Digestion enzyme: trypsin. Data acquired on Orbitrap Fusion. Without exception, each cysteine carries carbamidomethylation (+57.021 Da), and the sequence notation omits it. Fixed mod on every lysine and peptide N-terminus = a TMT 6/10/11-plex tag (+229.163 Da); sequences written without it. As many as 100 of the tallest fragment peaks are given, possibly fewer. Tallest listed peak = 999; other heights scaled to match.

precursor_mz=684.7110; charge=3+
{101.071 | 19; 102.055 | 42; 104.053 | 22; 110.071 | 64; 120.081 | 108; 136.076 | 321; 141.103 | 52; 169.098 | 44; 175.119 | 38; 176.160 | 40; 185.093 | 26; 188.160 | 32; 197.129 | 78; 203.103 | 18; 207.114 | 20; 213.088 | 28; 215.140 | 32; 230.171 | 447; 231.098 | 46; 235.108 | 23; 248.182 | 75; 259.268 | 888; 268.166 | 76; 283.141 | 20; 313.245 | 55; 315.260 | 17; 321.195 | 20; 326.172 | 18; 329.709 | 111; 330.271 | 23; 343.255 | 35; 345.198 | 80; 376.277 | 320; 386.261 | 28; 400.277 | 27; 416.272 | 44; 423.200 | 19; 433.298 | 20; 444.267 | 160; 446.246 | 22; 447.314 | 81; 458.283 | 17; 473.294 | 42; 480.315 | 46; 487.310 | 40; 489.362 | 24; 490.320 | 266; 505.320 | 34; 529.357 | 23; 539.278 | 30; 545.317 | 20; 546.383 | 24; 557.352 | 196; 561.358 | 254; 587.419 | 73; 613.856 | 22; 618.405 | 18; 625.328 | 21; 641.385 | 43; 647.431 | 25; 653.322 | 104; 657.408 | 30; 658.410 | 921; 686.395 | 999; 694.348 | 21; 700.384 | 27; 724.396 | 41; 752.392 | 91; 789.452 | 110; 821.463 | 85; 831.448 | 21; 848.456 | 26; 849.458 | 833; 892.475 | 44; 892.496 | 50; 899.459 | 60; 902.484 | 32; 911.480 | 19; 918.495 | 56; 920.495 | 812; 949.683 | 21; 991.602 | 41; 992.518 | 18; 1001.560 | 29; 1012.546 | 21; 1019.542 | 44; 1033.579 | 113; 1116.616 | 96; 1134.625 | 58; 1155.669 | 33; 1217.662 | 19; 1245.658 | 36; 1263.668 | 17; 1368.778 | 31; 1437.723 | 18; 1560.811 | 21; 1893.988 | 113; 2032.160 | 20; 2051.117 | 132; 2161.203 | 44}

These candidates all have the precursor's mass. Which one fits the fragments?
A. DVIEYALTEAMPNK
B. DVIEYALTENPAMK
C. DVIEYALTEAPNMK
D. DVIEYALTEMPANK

D - DVIEYALTEMPANK.

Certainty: almost certain
Marked peaks:
  686.395 b4
  658.410 y4
  849.458 b5
  920.495 b6
  230.171 tag ion
  136.076 Imm-Y
  376.277 y1
  490.320 y2
  561.358 y3
  557.352 b3
  444.267 b2
  1033.579 b7
  329.709 y4^2
  789.452 y5
  1116.616 b8-H2O
  821.463 a5
  345.198 b1
  197.129 int. LT-H2O
  1134.625 b8
  918.495 y6
  141.103 int. PA-CO
  892.496 a6
  231.098 int. TE
  1019.542 y7
  416.272 a2
  169.098 int. PA
  641.385 y4-NH3
  102.055 Imm-E
  473.294 y2-NH3
  1245.658 b9-H2O
  902.484 b6-H2O
  215.140 int. LT
  213.088 int. TE-H2O
  529.357 a3
  235.108 int. YA
  104.053 Imm-M
  831.448 b5-H2O
  207.114 int. YA-CO
  321.195 y4-NH3^2
  283.141 int. PAN
  203.103 int. TE-CO
  1263.668 b9